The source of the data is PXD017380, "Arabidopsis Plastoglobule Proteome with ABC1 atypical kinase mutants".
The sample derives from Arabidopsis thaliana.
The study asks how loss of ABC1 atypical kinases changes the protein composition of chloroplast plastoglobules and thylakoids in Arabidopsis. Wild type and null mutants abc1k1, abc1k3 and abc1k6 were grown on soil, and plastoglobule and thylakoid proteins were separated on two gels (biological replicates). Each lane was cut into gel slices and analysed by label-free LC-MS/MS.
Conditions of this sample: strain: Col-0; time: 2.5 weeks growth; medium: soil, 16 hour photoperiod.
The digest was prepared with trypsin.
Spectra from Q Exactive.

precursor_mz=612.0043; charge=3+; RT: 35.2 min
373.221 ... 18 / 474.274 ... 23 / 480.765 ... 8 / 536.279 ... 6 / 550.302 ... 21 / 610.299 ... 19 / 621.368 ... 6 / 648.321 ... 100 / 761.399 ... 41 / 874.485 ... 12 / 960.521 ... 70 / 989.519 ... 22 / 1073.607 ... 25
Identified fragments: [(373.221, "y3 +PTR"), (474.274, "y4 +T"), (648.321, "y5 +C(pam)"), (761.399, "y6 +I"), (874.485, "y7 +I"), (989.519, "y8 +D"), (550.302, "b5"), (960.521, "b9"), (480.765, "b9 2+"), (1073.607, "b10 +I"), (536.279, "y9-NH3 2+")]
Likeliest peptide: LAIHDVPVDIIC(pam)TPTR
Reliability: toss-up
Observed mass: 1832.991 Da